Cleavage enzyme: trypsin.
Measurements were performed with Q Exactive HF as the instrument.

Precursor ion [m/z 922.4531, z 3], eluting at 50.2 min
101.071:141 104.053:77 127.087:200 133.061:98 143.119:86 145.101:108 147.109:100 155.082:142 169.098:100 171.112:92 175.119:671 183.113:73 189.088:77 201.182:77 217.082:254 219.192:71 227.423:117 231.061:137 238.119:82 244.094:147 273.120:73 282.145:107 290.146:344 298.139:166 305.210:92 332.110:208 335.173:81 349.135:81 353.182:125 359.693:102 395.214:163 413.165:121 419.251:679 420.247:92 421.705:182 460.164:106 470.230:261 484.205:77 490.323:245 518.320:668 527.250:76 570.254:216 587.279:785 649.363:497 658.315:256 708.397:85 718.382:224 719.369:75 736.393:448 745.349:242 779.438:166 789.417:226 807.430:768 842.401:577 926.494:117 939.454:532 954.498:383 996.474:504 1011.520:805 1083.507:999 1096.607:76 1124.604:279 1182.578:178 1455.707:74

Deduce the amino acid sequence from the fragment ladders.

The precursor ion (m/z 922.4531, charge 3+) has a neutral mass of 2764.337 Da.

y fragments, read from the C-terminus, starting with one water and one proton (19.018):
y1 175.119: +156.101 = R
y2 290.146: +115.027 = D
y? 587.279: +297.133 = a gap of unknown composition
y? 658.315: +71.036 = A
y? 745.349: +87.034 = S
y? 842.401: +97.052 = P
y? 939.454: +97.053 = P
y? 996.474: +57.020 = G
y? 1083.507: +87.033 = S
y? 1182.578: +99.071 = V
Last y ion to whole peptide (MH+): 1582.77 = a gap of unknown composition

The b series goes from the N-terminus, and its starting value is a proton (1.007):
b1 419.251: +418.244 = N with the terminal +304.21
b2 518.320: +99.069 = V
b3 649.363: +131.043 = M
b4 736.393: +87.030 = S
b5 807.430: +71.037 = A
b6 954.498: +147.068 = F
b7 1011.520: +57.022 = G
b8 1124.604: +113.084 = L/I
b? 1455.707: +331.103 = a gap of unknown composition

b 1455.707 plus y 1182.578 differs from the neutral mass plus two protons by 128.07 = Q

These steps get as far as (+304.21)-NVMSAFGL[gap 331.103]QVSGPPSA[gap 297.133]DR, leaving the gaps open. L stands for leucine or isoleucine, which have the same mass.

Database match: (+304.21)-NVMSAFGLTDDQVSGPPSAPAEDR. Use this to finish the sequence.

331.103 Da is TDD, whose residues add up to 331.102.
297.133 Da is PAE, whose residues add up to 297.132.
Its calculated mass is 2764.328 Da, and the precursor gives 2764.337.

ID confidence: 99%
Matched peaks: 1083.507 [y11] | 1011.520 [b7] | 587.279 [y5] | 807.430 [b5] | 419.251 [b1] | 175.119 [y1] | 518.320 [b2] | 842.401 [y8] | 939.454 [y9] | 996.474 [y10] | 649.363 [b3] | 736.393 [b4] | 954.498 [b6] | 290.146 [y2] | 1124.604 [b8] | 470.230 [y9^2] | 658.315 [y6] | 217.082 [int TD] | 490.323 [a2] | 745.349 [y7] | 789.417 [b5-H2O] | 718.382 [b4-H2O] | 570.254 [y5-NH3] | 332.110 [int TDD] | 127.087 [int GP-CO] | 421.705 [y8^2] | 1182.578 [y12] | 298.139 [int PAE] | 779.438 [a5] | 244.094 [int DQ] | 155.082 [int GP] | 101.071 [Imm-Q] | 231.061 [int DD] | 353.182 [int PPSA] | 413.165 [int PAED] | 282.145 [int PPS] | 460.164 [int TDDQ] | 169.098 [int AP] | 171.112 [int GL] | 305.210 [whole tag] | 143.119 [int GL-CO] | 708.397 [a4] | 104.053 [Imm-M] | 189.088 [int TD-CO] | 1096.607 [a8] | 719.369 [b4-NH3] | 1455.707 [b11] | 273.120 [y2-NH3]